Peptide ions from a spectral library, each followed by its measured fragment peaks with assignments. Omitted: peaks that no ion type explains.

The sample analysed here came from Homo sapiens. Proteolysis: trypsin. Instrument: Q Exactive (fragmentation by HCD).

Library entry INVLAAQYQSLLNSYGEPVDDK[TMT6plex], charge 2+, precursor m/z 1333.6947
136.0756	3	imm Y
185.1284	7	int(LA)
186.1233	7	int(NV-CO)
200.1030	9	int(AQ)
211.1078	2	b(2)-NH3
214.1187	10	int(NV)
228.1340	50	b(2)
230.1698	25	cleaved tag
256.1653	2	int(LAA)
271.1396	6	int(AAQ)
284.1962	2	int(VLA)
292.1285	9	int(QY)
327.2023	46	b(3)
363.1663	3	int(AQY)
376.2751	66	y(1)
384.2242	2	int(LAAQ)
398.2393	27	int(NVLA)
420.1890	2	int(QYQ)
434.2030	6	int(AAQY)
440.2864	6	b(4)
473.2901	2	y(2)-H2O
491.3019	53	y(2)
494.2978	5	b(5)-NH3
511.3240	7	b(5)
582.3621	9	b(6)
606.3293	25	y(3)
710.4177	3	b(7)
784.4397	2	y(5)-H2O
802.4503	100	y(5)
913.4820	3	y(6)-H2O
931.4986	5	y(6)
988.5139	33	y(7)
1151.5779	16	y(8)
1238.6046	18	y(9)
1335.6218	4	y(10)-NH3
1352.6498	19	y(10)
1465.7360	16	y(11)
1578.8219	2	y(12)
1665.8530	6	y(13)
Conf.: 99%

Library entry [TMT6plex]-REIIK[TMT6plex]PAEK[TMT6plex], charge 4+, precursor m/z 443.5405
141.1021	10	int(PA-CO)
169.0969	8	int(PA)
193.6393	13	b(1)^2
230.1700	100	cleaved tag
258.1603	27	b(2)^2
298.1398	5	int(PAE)
314.7025	10	b(3)^2
337.2078	14	y(4)^2
366.9176	8	b(5)^3
371.2440	5	b(4)^2
376.2751	53	y(1)
498.2874	31	b(2)-NH3
505.3180	36	y(2)
515.8359	26	y(5)^2
541.3599	40	b(5)-NH3^2
549.8732	26	b(5)^2
572.3790	10	y(6)^2
576.3559	42	y(3)
611.3708	32	b(3)-NH3
628.3999	8	b(3)
673.4077	75	y(4)
698.4379	8	b(8)^2
698.9401	8	b(8)^2 iso1
713.4828	6	a(4)
724.4527	10	b(4)-NH3
741.4825	20	b(4)
Conf.: 99%